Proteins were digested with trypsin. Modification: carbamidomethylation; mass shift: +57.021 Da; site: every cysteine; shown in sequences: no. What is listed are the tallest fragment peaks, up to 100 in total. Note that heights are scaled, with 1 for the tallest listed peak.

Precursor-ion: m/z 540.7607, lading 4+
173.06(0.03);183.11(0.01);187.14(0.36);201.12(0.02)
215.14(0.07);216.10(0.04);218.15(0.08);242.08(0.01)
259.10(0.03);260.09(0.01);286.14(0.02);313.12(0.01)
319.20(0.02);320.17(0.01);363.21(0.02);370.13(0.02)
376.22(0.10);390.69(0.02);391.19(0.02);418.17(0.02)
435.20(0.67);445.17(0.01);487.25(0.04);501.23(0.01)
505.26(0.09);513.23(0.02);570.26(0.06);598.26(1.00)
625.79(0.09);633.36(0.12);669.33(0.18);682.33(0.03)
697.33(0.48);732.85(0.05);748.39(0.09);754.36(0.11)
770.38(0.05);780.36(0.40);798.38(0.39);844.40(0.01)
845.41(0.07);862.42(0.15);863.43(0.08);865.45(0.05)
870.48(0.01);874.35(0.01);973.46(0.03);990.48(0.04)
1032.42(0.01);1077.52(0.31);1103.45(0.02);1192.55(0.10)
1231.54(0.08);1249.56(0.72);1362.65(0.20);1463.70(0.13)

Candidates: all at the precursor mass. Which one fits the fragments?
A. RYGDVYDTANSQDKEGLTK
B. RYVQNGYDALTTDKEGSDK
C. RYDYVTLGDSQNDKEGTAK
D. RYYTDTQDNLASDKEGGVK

C, namely RYDYVTLGDSQNDKEGTAK. Matched b and y ions by option: 3 for A, 1 for B, 18 for C and 1 for D.

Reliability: 99%
Identified fragments: {"int. GD": 173.06, "int. TL-CO": 187.14, "y2-NH3+": 201.12, "int. TL": 215.14, "int. SQ": 216.10, "y2+": 218.15, "int. GDS-H2O": 242.08, "int. GDS": 260.09, "int. LGD": 286.14, "y3+": 319.20, "b2+": 320.17, "y4+": 376.22, "b6-H2O++": 390.69, "b3-NH3+": 418.17, "b3+": 435.20, "int. DSQN": 445.17, "y5-H2O+": 487.25, "y5+": 505.26, "a4+": 570.26, "b4+": 598.26, "y6+": 633.36, "a5+": 669.33, "b5+": 697.33, "y7+": 748.39, "a6+": 770.38, "b6-H2O+": 780.36, "b6+": 798.38, "y8+": 862.42, "y9-NH3+": 973.46, "y9+": 990.48, "y10+": 1077.52, "y11+": 1192.55, "y12+": 1249.56, "y13+": 1362.65, "y14+": 1463.70}